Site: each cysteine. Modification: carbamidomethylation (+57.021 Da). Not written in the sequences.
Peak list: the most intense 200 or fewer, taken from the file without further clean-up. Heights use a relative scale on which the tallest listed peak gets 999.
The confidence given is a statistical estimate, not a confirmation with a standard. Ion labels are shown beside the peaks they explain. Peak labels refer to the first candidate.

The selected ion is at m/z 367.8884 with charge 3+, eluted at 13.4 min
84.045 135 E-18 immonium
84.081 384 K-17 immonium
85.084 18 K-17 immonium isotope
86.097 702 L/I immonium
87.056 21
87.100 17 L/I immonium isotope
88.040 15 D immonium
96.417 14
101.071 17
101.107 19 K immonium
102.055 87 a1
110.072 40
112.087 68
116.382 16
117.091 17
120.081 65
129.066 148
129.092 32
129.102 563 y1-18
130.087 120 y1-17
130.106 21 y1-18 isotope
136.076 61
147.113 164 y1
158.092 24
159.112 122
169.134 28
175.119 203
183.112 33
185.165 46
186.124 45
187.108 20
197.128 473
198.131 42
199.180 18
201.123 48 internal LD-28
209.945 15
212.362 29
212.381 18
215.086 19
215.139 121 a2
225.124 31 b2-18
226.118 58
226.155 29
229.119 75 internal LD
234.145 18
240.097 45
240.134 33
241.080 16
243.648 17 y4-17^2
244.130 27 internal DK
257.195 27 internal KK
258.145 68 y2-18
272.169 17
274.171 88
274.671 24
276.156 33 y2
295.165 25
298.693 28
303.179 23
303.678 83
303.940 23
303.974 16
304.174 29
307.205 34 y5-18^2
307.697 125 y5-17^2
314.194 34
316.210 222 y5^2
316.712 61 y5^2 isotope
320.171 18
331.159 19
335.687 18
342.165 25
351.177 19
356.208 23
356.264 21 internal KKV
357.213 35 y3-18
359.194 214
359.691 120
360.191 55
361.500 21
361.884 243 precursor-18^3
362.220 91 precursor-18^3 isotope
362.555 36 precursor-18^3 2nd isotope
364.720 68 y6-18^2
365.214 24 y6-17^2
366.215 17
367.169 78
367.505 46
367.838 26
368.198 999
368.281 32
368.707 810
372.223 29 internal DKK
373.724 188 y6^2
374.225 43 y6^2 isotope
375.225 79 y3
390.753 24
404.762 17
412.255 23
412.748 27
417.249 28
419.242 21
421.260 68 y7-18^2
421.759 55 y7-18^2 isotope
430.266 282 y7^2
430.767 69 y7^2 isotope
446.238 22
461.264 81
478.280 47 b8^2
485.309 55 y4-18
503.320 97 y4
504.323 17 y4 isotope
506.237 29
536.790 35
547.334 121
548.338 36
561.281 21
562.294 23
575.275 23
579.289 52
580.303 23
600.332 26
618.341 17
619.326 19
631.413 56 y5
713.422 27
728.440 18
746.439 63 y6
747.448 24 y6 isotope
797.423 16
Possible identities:
* EILDKKVEK | 99%
Elemental formula: C49H88N12O16; Monoisotopic mass: 1100.6441 Da; Share of listed intensity explained: 47%; Backbone bonds with an ion: 7 of 8; Organism: Mus musculus; Neutral mass: 1100.643 Da

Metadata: Species: Mus musculus. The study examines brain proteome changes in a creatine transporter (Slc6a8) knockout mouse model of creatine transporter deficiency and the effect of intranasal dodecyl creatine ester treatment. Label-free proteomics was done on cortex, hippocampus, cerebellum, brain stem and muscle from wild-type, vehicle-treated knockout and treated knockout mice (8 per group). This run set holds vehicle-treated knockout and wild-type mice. Digestion of the proteins employed trypsin. Acquired on Q Exactive HF with HCD.